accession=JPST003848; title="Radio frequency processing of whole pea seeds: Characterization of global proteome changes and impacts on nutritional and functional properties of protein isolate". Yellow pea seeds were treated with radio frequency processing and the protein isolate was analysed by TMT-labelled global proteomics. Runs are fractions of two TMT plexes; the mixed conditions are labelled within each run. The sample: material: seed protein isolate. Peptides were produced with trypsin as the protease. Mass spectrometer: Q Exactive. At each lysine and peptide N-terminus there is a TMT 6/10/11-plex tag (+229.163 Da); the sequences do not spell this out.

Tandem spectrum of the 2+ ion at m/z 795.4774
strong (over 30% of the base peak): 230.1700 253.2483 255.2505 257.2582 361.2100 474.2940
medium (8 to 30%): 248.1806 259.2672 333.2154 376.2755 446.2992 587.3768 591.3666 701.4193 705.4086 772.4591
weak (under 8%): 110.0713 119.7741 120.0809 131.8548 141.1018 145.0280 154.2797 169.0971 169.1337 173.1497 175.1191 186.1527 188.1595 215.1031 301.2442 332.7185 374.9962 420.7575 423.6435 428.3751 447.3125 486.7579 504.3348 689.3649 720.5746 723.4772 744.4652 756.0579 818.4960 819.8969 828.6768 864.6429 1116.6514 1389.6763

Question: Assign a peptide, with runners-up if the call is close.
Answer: MIINALNSGAK
Match probability: 0.99
Next best: n/a

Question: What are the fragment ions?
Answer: 230.1700 -> tag ion; 333.2154 -> a1; 361.2100 -> b1; 376.2755 -> y1; 446.2992 -> a2; 447.3125 -> y2; 474.2940 -> b2; 504.3348 -> y3; 587.3768 -> b3; 591.3666 -> y4; 701.4193 -> b4; 705.4086 -> y5; 744.4652 -> a5; 772.4591 -> b5; 818.4960 -> y6; 1116.6514 -> y9

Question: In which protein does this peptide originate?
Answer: Malate synthase (KIW84_045377, A0A9D4XIW6, Pisum sativum), residues 116 to 126.

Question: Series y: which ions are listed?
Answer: y1, y2, y3, y4, y5, y6 and y9.

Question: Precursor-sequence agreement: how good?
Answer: Referenced to the computed m/z of 795.4761, the error is +1.6 ppm.